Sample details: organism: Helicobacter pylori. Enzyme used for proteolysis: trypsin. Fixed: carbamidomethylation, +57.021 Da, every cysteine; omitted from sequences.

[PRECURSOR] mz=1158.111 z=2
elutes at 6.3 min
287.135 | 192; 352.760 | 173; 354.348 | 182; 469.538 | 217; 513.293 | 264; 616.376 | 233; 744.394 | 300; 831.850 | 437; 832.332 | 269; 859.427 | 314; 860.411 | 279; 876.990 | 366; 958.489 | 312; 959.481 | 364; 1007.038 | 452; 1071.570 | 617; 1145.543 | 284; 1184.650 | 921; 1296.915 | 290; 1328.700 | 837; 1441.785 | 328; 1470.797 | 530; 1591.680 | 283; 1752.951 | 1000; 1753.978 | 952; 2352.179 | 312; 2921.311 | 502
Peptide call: SNTPYPTLLDDNALLALLQDK, probable, 90%
Mods: none
Formula: C103H167N25O35
Calculated mass: 2314.2056 Da
Matched intensity: 29%
Bond coverage: 5 of 20
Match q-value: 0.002
Protein: 3-octaprenyl-4-hydroxybenzoate carboxy-lyase (AA977_04815, A0A1A9HFW8)
Residues: 452-472
Taxon: Helicobacter pylori
Precursor neutral mass: 2314.207 Da
Residues the ladder does not order: S1-T3, P4-Y5, P6-L8, D10-A16, L17-K21
Annotated peaks: 1752.951 y16, 1328.700 y12, 1007.038 y18^2+, 876.990 y16^2+, 1441.785 y13, 616.376 y5